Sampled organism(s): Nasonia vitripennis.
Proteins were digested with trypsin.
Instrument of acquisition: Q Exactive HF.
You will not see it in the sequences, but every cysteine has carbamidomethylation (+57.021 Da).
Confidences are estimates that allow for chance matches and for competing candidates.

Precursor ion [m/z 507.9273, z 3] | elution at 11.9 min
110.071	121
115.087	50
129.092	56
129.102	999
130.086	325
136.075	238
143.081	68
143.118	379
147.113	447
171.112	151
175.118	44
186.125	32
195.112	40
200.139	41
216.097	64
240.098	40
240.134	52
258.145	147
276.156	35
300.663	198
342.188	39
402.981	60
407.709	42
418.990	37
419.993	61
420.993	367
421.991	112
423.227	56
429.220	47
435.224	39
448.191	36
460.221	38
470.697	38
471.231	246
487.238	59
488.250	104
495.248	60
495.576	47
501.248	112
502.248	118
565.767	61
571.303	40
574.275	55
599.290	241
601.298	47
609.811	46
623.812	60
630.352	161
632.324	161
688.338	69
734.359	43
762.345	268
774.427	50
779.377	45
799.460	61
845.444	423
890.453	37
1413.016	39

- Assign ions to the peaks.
  129.102 y1-H2O
130.086 y1-NH3
136.075 imm. Y
147.113 y1
258.145 y2-H2O
276.156 y2
342.188 b3
471.231 b4
501.248 b8-H2O++
502.248 p-NH3+++
565.767 b9-NH3++
574.275 b9++
599.290 b5
623.812 b10++
632.324 y5
688.338 b11++
734.359 a6
762.345 b6
890.453 b7

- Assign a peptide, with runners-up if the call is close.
  RNAEQYKEQVEK (high, 99%)

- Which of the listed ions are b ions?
  b3, b4, b5, b6, b7, b9, b10 and b11.

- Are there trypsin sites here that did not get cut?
  The sequence shows 2: after R1 and K7.